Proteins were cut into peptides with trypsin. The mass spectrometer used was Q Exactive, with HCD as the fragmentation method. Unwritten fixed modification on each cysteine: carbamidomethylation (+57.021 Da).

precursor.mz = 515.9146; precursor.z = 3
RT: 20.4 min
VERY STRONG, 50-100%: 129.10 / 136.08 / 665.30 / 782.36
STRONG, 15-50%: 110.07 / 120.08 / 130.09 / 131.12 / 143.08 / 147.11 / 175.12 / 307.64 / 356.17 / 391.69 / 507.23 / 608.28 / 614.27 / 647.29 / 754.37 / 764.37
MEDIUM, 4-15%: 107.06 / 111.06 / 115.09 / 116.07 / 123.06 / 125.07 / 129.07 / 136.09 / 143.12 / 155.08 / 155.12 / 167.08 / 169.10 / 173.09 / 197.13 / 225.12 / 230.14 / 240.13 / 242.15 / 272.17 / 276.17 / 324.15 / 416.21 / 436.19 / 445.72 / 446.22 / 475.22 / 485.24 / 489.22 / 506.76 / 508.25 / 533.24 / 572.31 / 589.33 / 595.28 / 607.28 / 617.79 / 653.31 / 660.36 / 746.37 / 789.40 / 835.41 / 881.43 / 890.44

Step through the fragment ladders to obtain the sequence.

The 3+ precursor ion, m/z 515.9146, has neutral mass 1544.722 Da.

y ladder from the C-terminus, baseline water + proton = 19.018:
y1 175.12: +156.10 = R
y2 276.17: +101.05 = T
y3 436.19: +160.02 = C(+57.02)
y4 507.23: +71.04 = A
y5 608.28: +101.05 = T
y6 665.30: +57.02 = G
y7 764.37: +99.07 = V
y8 835.41: +71.04 = A
Delta mass, final y ion to intact peptide (MH+): 710.32 = residues left unassigned

The b-ion series, read from the N-terminus, with a start of 1.007 (one proton):
b? 614.27: +613.26 = residues left unassigned
b? 782.36: +168.09 = possibly A + P
b? 881.43: +99.07 = V

The complement of y 835.41 lies 97.06 from b 614.27: P

Putting the steps together: <613.26>PAVGTACTR. This is not a full sequence.

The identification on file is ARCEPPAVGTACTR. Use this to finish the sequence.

613.26 = ARC[+57.0215]EP (calculated 613.264)
The whole peptide comes to 1544.719 Da, against 1544.722 measured.

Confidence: 99%
Peak labels: 175.12 [y1]; 276.17 [y2]; 307.64 [b5++]; 324.15 [y6-H2O++]; 356.17 [b6++]; 391.69 [b7++]; 436.19 [y3]; 489.22 [y4-H2O]; 507.23 [y4]; 608.28 [y5]; 614.27 [b5]; 647.29 [y6-H2O]; 665.30 [y6]; 746.37 [y7-H2O]; 754.37 [a7]; 764.37 [y7]; 782.36 [b7]; 835.41 [y8]; 881.43 [b8]